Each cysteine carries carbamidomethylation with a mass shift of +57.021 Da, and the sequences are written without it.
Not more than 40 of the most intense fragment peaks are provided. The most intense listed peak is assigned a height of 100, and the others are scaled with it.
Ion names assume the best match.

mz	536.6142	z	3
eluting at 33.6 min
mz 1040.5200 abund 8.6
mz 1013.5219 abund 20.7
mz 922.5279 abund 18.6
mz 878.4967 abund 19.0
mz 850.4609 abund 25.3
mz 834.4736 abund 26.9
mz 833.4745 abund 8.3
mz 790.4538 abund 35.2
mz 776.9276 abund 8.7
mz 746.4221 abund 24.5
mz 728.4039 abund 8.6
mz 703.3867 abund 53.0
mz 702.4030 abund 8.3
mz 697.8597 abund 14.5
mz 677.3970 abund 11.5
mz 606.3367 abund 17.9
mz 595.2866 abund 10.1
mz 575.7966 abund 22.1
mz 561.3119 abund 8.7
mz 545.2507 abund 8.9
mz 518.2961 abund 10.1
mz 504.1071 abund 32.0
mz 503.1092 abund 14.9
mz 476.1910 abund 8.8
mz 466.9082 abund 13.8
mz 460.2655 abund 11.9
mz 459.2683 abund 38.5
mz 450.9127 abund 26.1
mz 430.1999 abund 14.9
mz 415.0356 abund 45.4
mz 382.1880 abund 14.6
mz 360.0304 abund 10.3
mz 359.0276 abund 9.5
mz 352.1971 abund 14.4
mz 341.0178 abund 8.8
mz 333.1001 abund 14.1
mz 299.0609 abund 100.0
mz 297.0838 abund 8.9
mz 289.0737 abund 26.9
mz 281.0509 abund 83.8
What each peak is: y5 459.2683, y6 +F 606.3367, y7 +P 703.3867, y7^2 352.1971, y8 +F 850.4609, y9 +Y 1013.5219, y10^2 +H 575.7966, y12^2 +PF 697.8597, b10-NH3^2 595.2866, int. PFH 382.1880, int. PFHY 545.2507
Top hit: VNPFHYFPFGGGIR
Confidence in the match: good, 90%
Calculated mass: 1606.8045 Da | Error: +10.1 ppm | Share of listed intensity explained: 28% | Backbone bonds with an ion: 7 of 13 | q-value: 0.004 | Precursor neutral mass: 1606.821 Da

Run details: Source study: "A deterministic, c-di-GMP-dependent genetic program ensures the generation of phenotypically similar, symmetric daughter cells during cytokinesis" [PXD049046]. Species sampled: Myxococcus xanthus. Conditions of this sample: material: cells; treatment: biotin 100 µM and cephalexin 35 µg/ml; time: 4 h; medium: 1% CTT liquid medium; extract: streptavidin enrichment of biotinylated proteins, on-bead tryptic digest. The digest was prepared with trypsin. These are HCD spectra acquired on Orbitrap Exploris 480.